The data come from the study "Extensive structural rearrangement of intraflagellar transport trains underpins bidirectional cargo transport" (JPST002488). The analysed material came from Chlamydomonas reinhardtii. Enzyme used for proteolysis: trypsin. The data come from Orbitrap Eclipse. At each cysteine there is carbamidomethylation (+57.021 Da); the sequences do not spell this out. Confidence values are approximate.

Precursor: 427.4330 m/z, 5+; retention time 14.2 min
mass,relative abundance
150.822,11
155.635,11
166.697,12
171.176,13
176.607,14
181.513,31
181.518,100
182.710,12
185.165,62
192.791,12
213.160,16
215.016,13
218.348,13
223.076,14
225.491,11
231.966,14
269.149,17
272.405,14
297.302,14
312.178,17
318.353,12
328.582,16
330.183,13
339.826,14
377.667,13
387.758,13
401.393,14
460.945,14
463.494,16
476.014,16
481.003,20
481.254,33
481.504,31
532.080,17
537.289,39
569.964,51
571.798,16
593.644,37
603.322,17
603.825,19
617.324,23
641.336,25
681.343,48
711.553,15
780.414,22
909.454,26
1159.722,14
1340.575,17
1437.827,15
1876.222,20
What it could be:
  VIAAASSEKAPAKEVGSPQHR (0.99)
Molecular formula: C91H153N29O30
Monoisotopic mass: 2132.1338 Da
Explained intensity: 37%
Protein: Bardet-Biedl syndrome 9 (CHLRE_04g219700v5, A0A2K3DU50)
Protein's organism: Chlamydomonas reinhardtii
Residues whose order the peaks leave open: V1-I2, S6-A10, P11-K13, G16-S17, P18-Q19, H20-R21
Fragment annotation: [(185.165, "a2+"), (569.964, "y16+++"), (681.343, "y6+"), (537.289, "y4+"), (593.644, "y17+++"), (909.454, "y8+"), (617.324, "y18+++"), (780.414, "y7+"), (603.825, "y11++ iso1"), (269.149, "y4++"), (603.322, "y11++"), (312.178, "y2+"), (213.160, "b2+")]